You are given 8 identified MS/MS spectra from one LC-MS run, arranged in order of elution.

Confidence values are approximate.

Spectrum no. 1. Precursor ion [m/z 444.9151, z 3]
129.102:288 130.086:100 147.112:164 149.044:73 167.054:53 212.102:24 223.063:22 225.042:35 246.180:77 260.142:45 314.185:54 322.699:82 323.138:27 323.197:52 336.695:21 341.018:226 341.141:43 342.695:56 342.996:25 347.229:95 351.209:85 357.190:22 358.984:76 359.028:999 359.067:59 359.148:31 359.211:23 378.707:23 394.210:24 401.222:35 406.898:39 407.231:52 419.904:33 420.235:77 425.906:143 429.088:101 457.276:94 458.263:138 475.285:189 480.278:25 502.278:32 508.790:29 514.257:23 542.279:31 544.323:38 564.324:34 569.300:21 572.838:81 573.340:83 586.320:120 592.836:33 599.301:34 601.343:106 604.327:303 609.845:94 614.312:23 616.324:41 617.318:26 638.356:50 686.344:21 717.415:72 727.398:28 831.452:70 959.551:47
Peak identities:
147.11,y_1 +K
246.18,y_2 +V
347.23,y_3 +T
475.29,y_4 +Q
604.33,y_5 +E
717.42,y_6 +L
359.21,y_6^2
831.45,y_7 +N
959.55,y_8 +K
480.28,y_8^2
601.34,y_9^2 +K[+114.0429]
502.28,b_3 +MK[+114.0429]K
616.32,b_4 +N
129.10,y_1-H2O
130.09,y_1-NH3
457.28,y_4-H2O
458.26,y_4-NH3
586.32,y_5-H2O
592.84,y_9-NH3^2
599.30,b_4-NH3
Call: MK[+114.0429]KNLEQTVK
Confidence: fairly confident, 85%
Also possible: MKK[+114.0429]NLEQTVK [doubtful, 10%]
Mass error: +0.3 ppm
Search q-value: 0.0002
Order taken from the database: none

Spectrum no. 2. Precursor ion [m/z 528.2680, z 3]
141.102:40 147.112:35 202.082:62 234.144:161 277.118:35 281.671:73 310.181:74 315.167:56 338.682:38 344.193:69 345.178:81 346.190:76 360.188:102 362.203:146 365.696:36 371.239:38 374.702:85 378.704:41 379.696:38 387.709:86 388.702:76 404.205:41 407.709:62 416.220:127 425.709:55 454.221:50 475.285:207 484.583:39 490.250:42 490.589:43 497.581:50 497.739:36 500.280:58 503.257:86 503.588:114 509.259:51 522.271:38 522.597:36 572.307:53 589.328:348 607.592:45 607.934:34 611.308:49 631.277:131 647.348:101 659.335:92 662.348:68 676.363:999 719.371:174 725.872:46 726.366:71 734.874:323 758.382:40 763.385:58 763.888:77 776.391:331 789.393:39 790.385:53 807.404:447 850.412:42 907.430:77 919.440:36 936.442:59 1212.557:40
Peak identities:
147.11,y_1 +K
234.14,y_2 +S
362.20,y_3 +Q
475.29,y_4 +L
589.33,y_5 +N
676.36,y_6 +S
338.68,y_6^2
807.40,y_7 +M
404.21,y_7^2
936.44,y_8 +E
1212.56,y_10 +EF
371.24,b_2 +KK[+114.0429]
500.28,b_3 +E
647.35,b_4 +F
776.39,b_5 +E
388.70,b_5^2
907.43,b_6 +M
454.22,b_6^2
497.74,b_7^2 +S
611.31,b_9^2 +NL
344.19,y_3-H2O
345.18,y_3-NH3
572.31,y_5-NH3
659.34,y_6-NH3
789.39,y_7-H2O
790.39,y_7-NH3
758.38,b_5-H2O
379.70,b_5-H2O^2
522.27,precursor-H2O^3
522.60,precursor-NH3^3
202.08,SN internal
277.12,EF internal
315.17,SNL internal
Call: KK[+114.0429]EFEMSNLQSK
Confidence: fairly confident, 90%
Also possible: K[+114.0429]KEFEMSNLQSK [doubtful, 10%]
Mass error: +0.0 ppm
Order taken from the database: K1-K2

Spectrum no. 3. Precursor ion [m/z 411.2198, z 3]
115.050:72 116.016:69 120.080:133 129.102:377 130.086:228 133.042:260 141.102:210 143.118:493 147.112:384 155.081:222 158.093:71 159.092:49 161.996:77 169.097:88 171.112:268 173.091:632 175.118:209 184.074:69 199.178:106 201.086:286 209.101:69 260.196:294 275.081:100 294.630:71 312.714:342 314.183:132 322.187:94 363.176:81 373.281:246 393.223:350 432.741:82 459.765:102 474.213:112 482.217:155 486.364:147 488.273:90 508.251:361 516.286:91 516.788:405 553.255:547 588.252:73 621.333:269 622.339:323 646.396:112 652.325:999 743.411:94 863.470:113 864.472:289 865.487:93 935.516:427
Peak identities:
175.12,y_1 +R
322.19,y_2 +F
393.22,y_3 +A
508.25,y_4 +D
621.33,y_5 +I
863.47,y_6 +K[+114.0429]
516.29,y_8^2 +PA
201.09,b_2 +AE
158.09,y_1-NH3
173.09,a_2
120.08,imm. F
Call: AEPAK[+114.0429]IDAFR
Confidence: confident, 99%
Mass error: +1.5 ppm
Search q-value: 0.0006
Order taken from the database: A1-E2, P3-A4

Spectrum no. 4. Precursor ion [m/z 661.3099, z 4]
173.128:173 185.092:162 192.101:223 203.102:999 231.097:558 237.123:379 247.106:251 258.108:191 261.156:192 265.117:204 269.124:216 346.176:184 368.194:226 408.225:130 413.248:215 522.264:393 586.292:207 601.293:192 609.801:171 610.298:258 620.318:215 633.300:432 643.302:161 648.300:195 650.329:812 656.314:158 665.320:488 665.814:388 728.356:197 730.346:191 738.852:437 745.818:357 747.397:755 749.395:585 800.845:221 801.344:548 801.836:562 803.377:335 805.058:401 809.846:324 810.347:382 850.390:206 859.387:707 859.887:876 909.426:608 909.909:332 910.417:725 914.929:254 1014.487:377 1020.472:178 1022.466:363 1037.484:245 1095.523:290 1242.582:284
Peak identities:
261.16,y_2 +NK
408.23,y_3 +F
522.26,y_4 +N
650.33,y_5 +Q
749.40,y_6 +V
909.43,y_7 +C[+57.0215]
1037.48,y_8 +Q
1022.47,y_16^2
413.25,b_3 +LGK[+114.0429]
728.36,b_6 +ADE
601.29,b_10^2
665.32,b_11^2 +Q
738.85,b_12^2 +F
803.38,b_13^2 +E
633.30,y_5-NH3
1020.47,y_8-NH3
648.30,y_10-H2O^2
656.31,b_11-H2O^2
730.35,b_12-NH3^2
Call: LGK[+114.0429]ADETKDEQFEQC[+57.0215]VQNFNK
Confidence: fairly confident, 95%
Mass error: +1.0 ppm
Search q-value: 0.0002
Order taken from the database: L1-K3, A4-D5, T7-E10, N20-K21

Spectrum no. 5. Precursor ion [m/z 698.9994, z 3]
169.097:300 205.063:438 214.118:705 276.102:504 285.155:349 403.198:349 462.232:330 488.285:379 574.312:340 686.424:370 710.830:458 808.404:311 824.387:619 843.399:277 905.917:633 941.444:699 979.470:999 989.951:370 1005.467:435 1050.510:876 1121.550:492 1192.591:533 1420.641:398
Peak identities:
462.23,y_3 +WEK
1005.47,y_7
1420.64,y_11
710.83,y_11^2
824.39,y_13^2 +NL
905.92,y_14^2 +Y
941.44,y_15^2 +A
214.12,b_2 +VN
285.16,b_3 +A
989.95,y_16-NH3^2
Call: VNAYNLSDNVYKHDWEK
Confidence: fairly confident, 90%
Mass error: -2.0 ppm
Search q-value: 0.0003
Order taken from the database: V1-N2, N5-L6, S7-V10, Y11-D14, W15-K17

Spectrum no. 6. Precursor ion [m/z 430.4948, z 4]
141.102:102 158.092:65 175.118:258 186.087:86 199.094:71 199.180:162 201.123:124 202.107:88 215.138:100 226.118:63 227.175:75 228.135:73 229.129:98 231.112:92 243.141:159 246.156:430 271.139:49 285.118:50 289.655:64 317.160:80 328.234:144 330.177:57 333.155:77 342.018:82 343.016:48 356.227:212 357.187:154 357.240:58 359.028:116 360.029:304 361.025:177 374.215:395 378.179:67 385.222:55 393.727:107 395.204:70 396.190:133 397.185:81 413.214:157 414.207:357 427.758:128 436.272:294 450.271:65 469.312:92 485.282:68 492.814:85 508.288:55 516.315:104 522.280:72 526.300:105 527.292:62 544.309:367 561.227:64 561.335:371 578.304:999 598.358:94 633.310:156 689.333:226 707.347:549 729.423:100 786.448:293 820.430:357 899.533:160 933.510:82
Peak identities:
175.12,y_1 +R
246.16,y_2 +A
374.22,y_3 +Q
578.30,y_5 +FG
289.66,y_5^2
707.35,y_6 +E
820.43,y_7 +I
933.51,y_8 +I
243.14,b_2 +KN
330.18,b_3 +S
544.31,b_5 +TI
786.45,b_6 +K[+114.0429]
393.73,b_6^2
899.53,b_7 +I
450.27,b_7^2
158.09,y_1-NH3
229.13,y_2-NH3
357.19,y_3-NH3
414.21,y_4-NH3
689.33,y_6-H2O
226.12,b_2-NH3
413.21,b_4-H2O
526.30,b_5-H2O
516.32,a_5
186.09,GQ internal
199.18,II-CO internal
215.14,TI internal
227.18,II internal
328.23,IK[+114.0429]-CO internal
333.16,FGQ internal
356.23,IK[+114.0429] internal
469.31,IK[+114.0429]I internal
598.36,K[+114.0429]IIE internal
Call: KNSTIK[+114.0429]IIEFGQAR
Confidence: confident, 99%
Mass error: +1.5 ppm
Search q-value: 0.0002
Order taken from the database: K1-N2, T4-I5, F10-G11

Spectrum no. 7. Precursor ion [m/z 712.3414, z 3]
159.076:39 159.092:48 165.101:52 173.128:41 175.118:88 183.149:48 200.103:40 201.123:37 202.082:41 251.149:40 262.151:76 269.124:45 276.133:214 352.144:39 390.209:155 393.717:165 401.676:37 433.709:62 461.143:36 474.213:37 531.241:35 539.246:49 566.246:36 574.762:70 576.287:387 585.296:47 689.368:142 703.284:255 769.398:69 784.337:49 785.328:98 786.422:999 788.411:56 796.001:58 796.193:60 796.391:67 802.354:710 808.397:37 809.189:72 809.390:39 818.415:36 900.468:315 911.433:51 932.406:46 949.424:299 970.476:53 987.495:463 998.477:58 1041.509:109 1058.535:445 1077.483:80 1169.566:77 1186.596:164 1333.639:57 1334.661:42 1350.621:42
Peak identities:
175.12,y_1 +R
262.15,y_2 +S
390.21,y_3 +Q
576.29,y_4 +W
689.37,y_5 +L
786.42,y_6 +P
393.72,y_6^2
900.47,y_7 +N
987.50,y_8 +S
1058.54,y_9 +A
1186.60,y_10 +Q
474.21,b_3 +K[+114.0429]C[+57.0215]A
703.28,b_5 +ND
352.14,b_5^2
802.35,b_6 +V
401.68,b_6^2
949.42,b_7 +F
1077.48,b_8 +Q
539.25,b_8^2
574.76,b_9^2 +A
769.40,y_6-NH3
970.48,y_8-NH3
1041.51,y_9-NH3
1169.57,y_10-NH3
585.30,y_10-NH3^2
784.34,b_6-H2O
785.33,b_6-NH3
566.25,b_9-NH3^2
159.08,AS internal
200.10,QA internal
202.08,SN internal
276.13,FQ internal
461.14,C[+57.0215]AND internal
159.09,imm. W
Call: K[+114.0429]C[+57.0215]ANDVFQASNPLWQSR
Confidence: confident, 99%
Mass error: +0.4 ppm
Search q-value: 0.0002
Order taken from the database: K1-A3, N4-D5

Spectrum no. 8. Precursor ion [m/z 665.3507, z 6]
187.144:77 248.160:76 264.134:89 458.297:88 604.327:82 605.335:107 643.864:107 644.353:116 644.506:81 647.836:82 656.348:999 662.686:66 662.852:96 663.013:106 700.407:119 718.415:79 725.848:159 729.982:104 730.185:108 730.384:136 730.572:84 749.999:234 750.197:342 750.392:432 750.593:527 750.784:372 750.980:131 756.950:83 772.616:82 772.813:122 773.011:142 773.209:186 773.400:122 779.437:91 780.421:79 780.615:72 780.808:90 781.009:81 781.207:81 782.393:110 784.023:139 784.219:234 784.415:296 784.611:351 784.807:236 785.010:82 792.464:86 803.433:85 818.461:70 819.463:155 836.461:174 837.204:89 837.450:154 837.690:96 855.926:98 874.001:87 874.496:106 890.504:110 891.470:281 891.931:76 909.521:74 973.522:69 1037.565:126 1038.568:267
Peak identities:
248.16,y_2 +TK
458.30,y_4 +PI
779.44,y_7 +PSH
836.46,y_8 +G
973.52,y_9 +H
643.86,y_12^2 +LVT
700.41,y_13^2 +L
756.95,y_14^2 +I
792.46,y_15^2 +A
874.00,y_16^2 +Y
909.52,y_17^2 +A
818.46,y_8-H2O
874.50,y_16^2 isotope
Call: AGLTNWHAGHIEVGHGMIC[+57.0215]KAYAILLVTHGPSHPITK
Confidence: fairly confident, 90%
Mass error: +1.1 ppm
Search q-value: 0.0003
Order taken from the database: A1-K20, L26-T28, P31-H33, P34-I35, T36-K37

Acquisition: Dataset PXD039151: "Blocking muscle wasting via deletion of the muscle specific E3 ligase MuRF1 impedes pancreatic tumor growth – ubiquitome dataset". Source species: Mus musculus. The study asks whether the muscle-specific E3 ubiquitin ligase MuRF1 is required for muscle wasting caused by pancreatic cancer. Wild-type and MuRF1 knockout mice received orthotopic KPC pancreatic tumor cells or saline (sham), and tibialis anterior muscles were collected over tumor progression. This dataset covers the ubiquitinome, measured on pooled muscle samples per group. Sample details: material: tibialis anterior muscle (pooled); extract: diGly (K-ε-GG) ubiquitin remnant peptide enrichment. Protein cleavage by trypsin. Note that the data were acquired on Orbitrap Fusion Lumos with HCD fragmentation.